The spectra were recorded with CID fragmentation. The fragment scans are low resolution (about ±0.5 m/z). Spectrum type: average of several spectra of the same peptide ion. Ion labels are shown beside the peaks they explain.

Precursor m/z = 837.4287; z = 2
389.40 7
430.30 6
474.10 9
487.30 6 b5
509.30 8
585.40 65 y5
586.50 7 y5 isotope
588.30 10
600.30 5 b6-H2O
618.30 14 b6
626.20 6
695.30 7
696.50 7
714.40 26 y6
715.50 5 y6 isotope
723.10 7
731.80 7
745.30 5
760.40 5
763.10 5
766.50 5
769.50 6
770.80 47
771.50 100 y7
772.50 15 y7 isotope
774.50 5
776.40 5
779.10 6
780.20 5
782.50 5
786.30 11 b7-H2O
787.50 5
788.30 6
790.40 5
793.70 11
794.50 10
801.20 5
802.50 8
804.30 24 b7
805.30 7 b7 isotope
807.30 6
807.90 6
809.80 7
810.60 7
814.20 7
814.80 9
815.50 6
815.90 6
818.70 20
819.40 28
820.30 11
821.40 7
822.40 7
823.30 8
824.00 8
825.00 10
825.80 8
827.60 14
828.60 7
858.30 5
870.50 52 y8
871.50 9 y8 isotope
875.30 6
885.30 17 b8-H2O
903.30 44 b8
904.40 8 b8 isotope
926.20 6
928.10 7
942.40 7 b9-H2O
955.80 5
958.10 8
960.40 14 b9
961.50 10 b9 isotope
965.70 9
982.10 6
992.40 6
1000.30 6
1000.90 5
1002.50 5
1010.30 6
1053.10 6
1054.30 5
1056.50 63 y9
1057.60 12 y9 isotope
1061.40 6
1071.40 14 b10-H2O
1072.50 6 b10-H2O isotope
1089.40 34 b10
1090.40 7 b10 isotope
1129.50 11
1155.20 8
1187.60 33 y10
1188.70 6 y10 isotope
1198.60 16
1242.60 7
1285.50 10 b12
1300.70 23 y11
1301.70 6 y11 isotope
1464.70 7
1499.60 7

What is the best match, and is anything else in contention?
GC(+57.02)GVLMWVGEPVTLR [0.99]

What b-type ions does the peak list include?
b5, b6, b7, b8, b9, b10 and b12.

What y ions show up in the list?
y5, y6, y7, y8, y9, y10 and y11.

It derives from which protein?
Myocilin (Myoc, Q9R1J4), residues 242 to 256.

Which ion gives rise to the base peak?
At m/z 771.50 the ion is y7, which denotes the last 7 residues (GEPVTLR), charge 1+.